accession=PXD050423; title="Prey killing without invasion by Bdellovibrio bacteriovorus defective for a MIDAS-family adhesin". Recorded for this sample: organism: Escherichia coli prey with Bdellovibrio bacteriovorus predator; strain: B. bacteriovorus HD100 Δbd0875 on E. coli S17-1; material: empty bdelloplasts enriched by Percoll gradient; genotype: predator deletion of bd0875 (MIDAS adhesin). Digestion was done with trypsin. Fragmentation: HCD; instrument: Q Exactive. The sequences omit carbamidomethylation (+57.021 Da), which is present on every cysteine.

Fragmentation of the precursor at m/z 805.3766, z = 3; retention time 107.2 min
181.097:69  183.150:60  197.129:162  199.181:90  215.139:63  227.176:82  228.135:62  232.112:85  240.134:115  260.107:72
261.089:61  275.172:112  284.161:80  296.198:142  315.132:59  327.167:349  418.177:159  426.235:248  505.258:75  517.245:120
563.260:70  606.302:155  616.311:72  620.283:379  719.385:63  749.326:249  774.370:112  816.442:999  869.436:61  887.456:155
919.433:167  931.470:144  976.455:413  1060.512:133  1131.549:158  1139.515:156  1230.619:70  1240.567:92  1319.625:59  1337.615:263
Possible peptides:
1. [+43.0058]-TLCVVQEGFPTYGGLEGGAMER (good)
Modifications: carbamylation on the N-terminus | Chemical formula: C103H160N28O35S2 | Error: +1.5 ppm | Backbone bonds with an ion: 11 of 21 | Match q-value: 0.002 | Measured neutral mass: 2413.108 Da | Residues the ladder does not order: T1-C3, Q6-F9, G14-L15, G18-R22
Explained peaks:
181.097:69 [?]  183.150:60 [?]  197.129:162 [?]  199.181:90 [?]  215.139:63 [?]  227.176:82 [?]  228.135:62 [internal-GGL]  232.112:85 [?]  240.134:115 [b2-H2O+]  260.107:72 [internal-GAM]
261.089:61 [?]  275.172:112 [?]  284.161:80 [?]  296.198:142 [?]  315.132:59 [internal-QEG]  327.167:349 [?]  418.177:159 [b3+]  426.235:248 [?]  505.258:75 [?]  517.245:120 [b4+]
563.260:70 [y5+]  606.302:155 [?]  616.311:72 [b5+]  620.283:379 [y6+]  719.385:63 [?]  749.326:249 [y7+]  774.370:112 [?]  816.442:999 [?]  869.436:61 [?]  887.456:155 [?]
919.433:167 [y9+]  931.470:144 [?]  976.455:413 [y10+]  1060.512:133 [?]  1131.549:158 [?]  1139.515:156 [y11+]  1230.619:70 [?]  1240.567:92 [y12+]  1319.625:59 [?]  1337.615:263 [y13+]